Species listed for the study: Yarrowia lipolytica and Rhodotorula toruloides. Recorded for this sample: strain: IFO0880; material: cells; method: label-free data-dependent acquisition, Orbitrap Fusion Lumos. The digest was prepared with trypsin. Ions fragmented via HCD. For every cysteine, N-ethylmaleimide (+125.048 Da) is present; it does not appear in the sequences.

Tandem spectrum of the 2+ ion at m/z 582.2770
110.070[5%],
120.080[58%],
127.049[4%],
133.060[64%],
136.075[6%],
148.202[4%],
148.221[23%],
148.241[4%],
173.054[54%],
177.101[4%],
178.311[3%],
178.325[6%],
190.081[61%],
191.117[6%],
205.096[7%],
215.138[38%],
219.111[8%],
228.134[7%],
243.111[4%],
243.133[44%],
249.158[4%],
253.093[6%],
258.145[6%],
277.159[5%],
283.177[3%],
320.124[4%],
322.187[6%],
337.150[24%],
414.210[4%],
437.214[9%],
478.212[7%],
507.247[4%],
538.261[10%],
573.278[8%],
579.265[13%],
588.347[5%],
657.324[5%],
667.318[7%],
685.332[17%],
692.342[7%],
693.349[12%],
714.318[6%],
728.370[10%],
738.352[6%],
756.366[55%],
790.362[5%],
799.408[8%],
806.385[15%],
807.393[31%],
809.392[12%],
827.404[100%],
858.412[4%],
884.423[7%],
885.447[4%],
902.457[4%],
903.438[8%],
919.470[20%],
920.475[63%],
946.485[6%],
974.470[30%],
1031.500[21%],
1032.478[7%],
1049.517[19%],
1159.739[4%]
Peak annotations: 827.404 is b8; 133.060 is y1; 190.081 is y2; 120.080 is imm F; 756.366 is b7; 173.054 is y2-NH3; 974.470 is b9; 337.150 is y3; 1031.500 is b10; 685.332 is b6; 809.392 is b8-H2O; 538.261 is b5; 728.370 is a7; 437.214 is b4; 799.408 is a8; 219.111 is int FA; 667.318 is b6-H2O; 205.096 is int FG; 322.187 is b3; 191.117 is int FA-CO; 738.352 is b7-H2O; 253.093 is int HD; 110.070 is imm H; 320.124 is y3-NH3; 414.210 is b8^2+; 507.247 is b10-H2O^2+; 177.101 is int FG-CO
Sequence: ALHDTFAAFGN
Match confidence: confident, 99%
Other possibilities: n/a
Modifications: none; Calculated mass: 1162.5407 Da; Share of listed intensity explained: 59%; Cleavages seen: 8 of 10; Precursor neutral mass: 1162.539 Da; Termini: one end was not made by the enzyme; Order not shown by the fragments: A1-H3